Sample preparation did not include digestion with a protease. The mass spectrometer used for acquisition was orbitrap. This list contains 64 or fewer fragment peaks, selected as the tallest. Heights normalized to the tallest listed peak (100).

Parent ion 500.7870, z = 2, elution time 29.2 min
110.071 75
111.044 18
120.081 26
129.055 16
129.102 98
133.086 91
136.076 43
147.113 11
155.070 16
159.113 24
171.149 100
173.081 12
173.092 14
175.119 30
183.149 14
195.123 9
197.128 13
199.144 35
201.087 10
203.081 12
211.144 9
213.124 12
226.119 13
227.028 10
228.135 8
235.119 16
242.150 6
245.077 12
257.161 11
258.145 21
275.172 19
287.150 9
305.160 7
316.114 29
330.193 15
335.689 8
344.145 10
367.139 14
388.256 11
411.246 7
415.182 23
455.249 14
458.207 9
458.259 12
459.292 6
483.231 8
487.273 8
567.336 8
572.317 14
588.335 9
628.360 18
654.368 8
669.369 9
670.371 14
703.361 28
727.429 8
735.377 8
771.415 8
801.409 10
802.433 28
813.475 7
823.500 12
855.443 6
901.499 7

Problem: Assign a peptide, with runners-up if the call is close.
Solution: VVVDEAIQK (firm)

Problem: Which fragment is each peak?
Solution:
129.102 y1-H2O
147.113 y1
171.149 a2
199.144 b2
257.161 y2-H2O
258.145 y2-NH3
275.172 y2
316.114 internal-DEA
344.145 internal-VDE
388.256 y3
415.182 internal-VDEA
459.292 y4
588.335 y5
703.361 y6
802.433 y7
901.499 y8

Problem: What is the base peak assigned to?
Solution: m/z 171.149 is due to a2, that is, the first 2 residues (VV), charge 1+, minus CO.